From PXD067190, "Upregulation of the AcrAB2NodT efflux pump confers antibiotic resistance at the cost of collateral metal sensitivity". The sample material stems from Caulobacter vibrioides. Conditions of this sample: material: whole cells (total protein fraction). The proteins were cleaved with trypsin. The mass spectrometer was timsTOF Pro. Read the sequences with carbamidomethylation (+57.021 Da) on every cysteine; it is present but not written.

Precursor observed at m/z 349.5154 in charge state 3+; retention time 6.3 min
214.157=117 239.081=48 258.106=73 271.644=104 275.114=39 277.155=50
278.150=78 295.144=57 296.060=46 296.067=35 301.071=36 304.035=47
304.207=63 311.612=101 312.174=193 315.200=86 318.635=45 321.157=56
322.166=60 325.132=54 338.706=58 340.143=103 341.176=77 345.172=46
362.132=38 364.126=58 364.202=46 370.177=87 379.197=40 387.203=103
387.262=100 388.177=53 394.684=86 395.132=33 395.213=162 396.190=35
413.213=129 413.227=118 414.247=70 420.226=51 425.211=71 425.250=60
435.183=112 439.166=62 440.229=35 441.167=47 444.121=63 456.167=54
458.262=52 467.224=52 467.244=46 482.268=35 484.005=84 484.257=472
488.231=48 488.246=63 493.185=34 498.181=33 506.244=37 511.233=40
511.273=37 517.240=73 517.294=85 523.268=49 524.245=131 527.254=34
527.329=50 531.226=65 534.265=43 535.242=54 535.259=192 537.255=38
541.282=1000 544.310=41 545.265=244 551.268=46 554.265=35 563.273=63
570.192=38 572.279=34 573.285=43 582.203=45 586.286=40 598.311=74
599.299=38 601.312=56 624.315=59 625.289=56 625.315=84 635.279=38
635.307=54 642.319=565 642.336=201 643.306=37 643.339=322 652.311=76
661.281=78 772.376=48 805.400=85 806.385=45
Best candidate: QLYTGATHR
Conf.: near certain, 99%
Close rivals: none in contention
Elemental formula: C45H71N15O14
Calculated mass: 1045.5305 Da
Precursor error: -5.8 ppm
Matched intensity: 36%
Bonds covered: 6 of 8
Taxon: Caulobacter vibrioides
Neutral mass: 1045.524 Da
Stretches of unproven order: Q1-L2, H8-R9
What each peak is: 312.174 [y2], 413.227 [y3], 484.257 [y4], 541.282 [y5], 642.336 [y6], 805.400 [y7], 563.273 [b5], 395.213 [y3-H2O], 467.244 [y4-NH3], 523.268 [y5-H2O], 624.315 [y6-H2O], 625.315 [y6-NH3], 394.684 [y7-NH3 2+], 387.203 [b3-H2O], 488.246 [b4-H2O], 545.265 [b5-H2O], 214.157 [a2]